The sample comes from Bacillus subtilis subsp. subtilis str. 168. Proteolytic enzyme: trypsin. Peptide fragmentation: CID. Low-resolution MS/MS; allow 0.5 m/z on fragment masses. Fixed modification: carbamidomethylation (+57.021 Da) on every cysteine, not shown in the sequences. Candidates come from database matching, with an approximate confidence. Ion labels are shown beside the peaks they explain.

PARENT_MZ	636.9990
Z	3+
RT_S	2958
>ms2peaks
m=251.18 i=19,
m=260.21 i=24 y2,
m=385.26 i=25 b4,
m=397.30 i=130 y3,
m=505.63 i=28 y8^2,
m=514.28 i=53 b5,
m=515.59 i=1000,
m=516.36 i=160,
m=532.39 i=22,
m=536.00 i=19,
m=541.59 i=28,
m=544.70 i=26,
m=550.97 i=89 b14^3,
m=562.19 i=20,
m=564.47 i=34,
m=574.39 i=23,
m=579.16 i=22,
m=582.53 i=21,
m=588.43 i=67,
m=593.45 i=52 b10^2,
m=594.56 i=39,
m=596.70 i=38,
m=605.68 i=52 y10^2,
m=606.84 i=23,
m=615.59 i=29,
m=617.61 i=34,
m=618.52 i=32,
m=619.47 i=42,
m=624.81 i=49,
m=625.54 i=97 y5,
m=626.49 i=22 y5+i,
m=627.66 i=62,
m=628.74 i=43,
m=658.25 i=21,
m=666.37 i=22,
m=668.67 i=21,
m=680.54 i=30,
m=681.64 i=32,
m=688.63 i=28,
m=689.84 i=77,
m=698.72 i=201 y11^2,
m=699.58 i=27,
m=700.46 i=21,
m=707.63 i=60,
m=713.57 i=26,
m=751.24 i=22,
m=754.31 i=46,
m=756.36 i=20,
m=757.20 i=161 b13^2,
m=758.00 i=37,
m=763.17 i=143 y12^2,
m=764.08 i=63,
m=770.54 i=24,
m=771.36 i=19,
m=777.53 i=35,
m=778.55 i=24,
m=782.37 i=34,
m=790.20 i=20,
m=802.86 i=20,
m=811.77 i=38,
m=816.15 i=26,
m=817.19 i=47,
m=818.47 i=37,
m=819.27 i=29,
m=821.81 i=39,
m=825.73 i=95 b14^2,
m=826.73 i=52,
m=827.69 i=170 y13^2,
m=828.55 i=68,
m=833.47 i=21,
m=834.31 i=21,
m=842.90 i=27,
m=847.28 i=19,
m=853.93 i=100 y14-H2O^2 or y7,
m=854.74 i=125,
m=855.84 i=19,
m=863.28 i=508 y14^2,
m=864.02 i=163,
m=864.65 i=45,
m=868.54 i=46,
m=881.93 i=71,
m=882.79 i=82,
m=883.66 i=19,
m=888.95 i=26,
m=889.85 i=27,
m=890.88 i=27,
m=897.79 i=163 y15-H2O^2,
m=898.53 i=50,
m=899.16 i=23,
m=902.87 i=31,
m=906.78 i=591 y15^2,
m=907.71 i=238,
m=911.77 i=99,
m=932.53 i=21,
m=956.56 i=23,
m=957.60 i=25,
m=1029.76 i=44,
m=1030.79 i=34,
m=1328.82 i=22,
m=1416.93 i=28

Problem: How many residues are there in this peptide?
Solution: It contains 16 residues.

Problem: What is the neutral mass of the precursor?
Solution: Evaluating 3 × (m/z − 1.00728) gives 1907.975 Da.

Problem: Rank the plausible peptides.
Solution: PSAEEWSIREVLDHLK 99%